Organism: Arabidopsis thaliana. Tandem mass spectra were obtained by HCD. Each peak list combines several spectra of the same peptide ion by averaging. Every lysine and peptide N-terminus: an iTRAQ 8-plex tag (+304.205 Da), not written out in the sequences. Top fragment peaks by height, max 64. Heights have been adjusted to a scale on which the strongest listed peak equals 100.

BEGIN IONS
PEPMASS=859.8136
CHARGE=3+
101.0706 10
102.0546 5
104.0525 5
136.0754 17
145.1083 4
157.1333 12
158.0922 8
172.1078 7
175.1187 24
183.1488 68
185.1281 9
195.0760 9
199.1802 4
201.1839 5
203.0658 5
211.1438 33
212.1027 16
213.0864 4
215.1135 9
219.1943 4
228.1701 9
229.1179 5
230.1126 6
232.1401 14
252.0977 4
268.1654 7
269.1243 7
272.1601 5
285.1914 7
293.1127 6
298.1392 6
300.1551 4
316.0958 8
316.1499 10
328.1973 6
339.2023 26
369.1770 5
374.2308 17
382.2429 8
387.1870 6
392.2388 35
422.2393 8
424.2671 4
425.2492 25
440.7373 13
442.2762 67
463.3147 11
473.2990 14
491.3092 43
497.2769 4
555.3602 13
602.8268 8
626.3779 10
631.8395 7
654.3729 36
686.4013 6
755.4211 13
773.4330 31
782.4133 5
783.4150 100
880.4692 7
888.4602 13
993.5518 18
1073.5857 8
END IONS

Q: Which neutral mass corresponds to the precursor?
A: Neutral mass: 2576.419 Da; formula: (m/z − 1.00728) × 3.

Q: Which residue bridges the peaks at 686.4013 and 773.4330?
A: The observed gap, 87.0317, agrees with the residue mass of serine (S), 87.0320.

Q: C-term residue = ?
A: R, that is, arginine.

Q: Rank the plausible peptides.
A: SVYEPLQTGLIAIDSMIPIGR
Confidence: 99%

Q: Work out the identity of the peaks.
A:
| m/z | ion |
|---|---|
| 101.0706 | imm(Q) |
| 102.0546 | imm(E) |
| 104.0525 | imm(M) |
| 136.0754 | imm(Y) |
| 157.1333 | int IA-CO |
| 158.0922 | y1-NH3 |
| 175.1187 | y1 |
| 183.1488 | int PL-CO |
| 185.1281 | int IA |
| 203.0658 | int DS |
| 211.1438 | int PL |
| 212.1027 | int QT-H2O |
| 215.1135 | y2-NH3 |
| 229.1179 | int ID |
| 230.1126 | int QT |
| 232.1401 | y2 |
| 268.1654 | int PIG |
| 272.1601 | int TGL |
| 293.1127 | int YE |
| 298.1392 | int IDS-H2O |
| 300.1551 | int AID |
| 316.1499 | int IDS |
| 328.1973 | y3-NH3 |
| 339.2023 | int PLQ |
| 387.1870 | int AIDS |
| 392.2388 | b1 |
| 424.2671 | y4-H2O |
| 425.2492 | y4-NH3 |
| 442.2762 | y4 |
| 463.3147 | a2 |
| 473.2990 | b2-H2O |
| 491.3092 | b2 |
| 497.2769 | int PLQTG |
| 555.3602 | y5 |
| 626.3779 | a3 |
| 654.3729 | b3 |
| 686.4013 | y6 |
| 755.4211 | y7-H2O |
| 773.4330 | y7 |
| 783.4150 | b4 |
| 880.4692 | b5 |
| 888.4602 | y8 |
| 993.5518 | b6 |